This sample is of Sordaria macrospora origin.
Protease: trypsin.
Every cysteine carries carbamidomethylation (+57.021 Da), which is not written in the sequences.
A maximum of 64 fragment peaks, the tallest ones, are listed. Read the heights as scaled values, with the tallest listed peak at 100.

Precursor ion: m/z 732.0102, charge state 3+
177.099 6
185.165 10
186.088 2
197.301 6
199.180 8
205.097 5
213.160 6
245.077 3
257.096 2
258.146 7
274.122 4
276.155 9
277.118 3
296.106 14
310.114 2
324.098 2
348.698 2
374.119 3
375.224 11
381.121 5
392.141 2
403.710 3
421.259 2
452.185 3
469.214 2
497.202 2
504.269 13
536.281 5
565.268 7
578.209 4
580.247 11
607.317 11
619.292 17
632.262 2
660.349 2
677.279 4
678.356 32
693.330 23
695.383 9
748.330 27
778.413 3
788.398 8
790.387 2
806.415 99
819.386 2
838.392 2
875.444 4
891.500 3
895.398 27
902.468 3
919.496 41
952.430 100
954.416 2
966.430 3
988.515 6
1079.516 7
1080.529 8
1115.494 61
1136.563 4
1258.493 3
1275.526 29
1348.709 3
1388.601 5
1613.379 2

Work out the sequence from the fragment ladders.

Given a precursor m/z of 732.0102 and a charge of 3+, the neutral mass equals 2193.009 Da.

y ions read from the C-terminal end; the starting point is water plus a proton (19.018):
y2 276.155: +257.137 = maybe E + K, or R + T; order not shown
y3 375.224: +99.069 = V
y4 504.269: +129.045 = E
y5 619.292: +115.023 = D
y6 748.330: +129.038 = E
y7 895.398: +147.068 = F
y8 952.430: +57.032 = G
y9 1115.494: +163.064 = Y
y10 1275.526: +160.032 = C(+57.02)
y11 1388.601: +113.075 = L/I
Whole peptide (MH+) minus the last y ion: 805.42 = residues not identified by this step

b series | from N-terminus | start H+ (1.007):
b? 421.259: +420.252 = residues not identified by this step
b? 536.281: +115.022 = D
b? 607.317: +71.036 = A
b? 678.356: +71.039 = A
b? 806.415: +128.059 = Q
b? 919.496: +113.081 = L/I
b? 1079.516: +160.020 = C(+57.02)

These singly charged ions give only part of the sequence: [420.252]DAAQLCYGFEDEV[257.137]. Read L as L or I.

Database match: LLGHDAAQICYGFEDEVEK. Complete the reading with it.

420.252: LLGH, 420.249 by calculation
257.137: EK, 257.138 by calculation
Its calculated mass is 2193.005 Da, and the precursor gives 2193.009.

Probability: 99%
Ions assigned: y8+ 952.430, b8+ 806.415, y9+ 1115.494, b9+ 919.496, b7+ 678.356, y10+ 1275.526, y6+ 748.330, y7+ 895.398, y5+ 619.292, y4+ 504.269, y3+ 375.224, b6+ 607.317, y2+ 276.155, a2+ 199.180, b8-H2O+ 788.398, y2-H2O+ 258.146, b10+ 1079.516, b5+ 536.281, y11+ 1388.601, int CYG 381.121, int GF 205.097, int IC 274.122, int EDE 374.119, a9+ 891.500, b8++ 403.710, int ED 245.077, b9-NH3+ 902.468, y10-NH3+ 1258.493, int FE 277.118, b4+ 421.259, int YGFE 497.202, b7-H2O+ 660.349, int GHD 310.114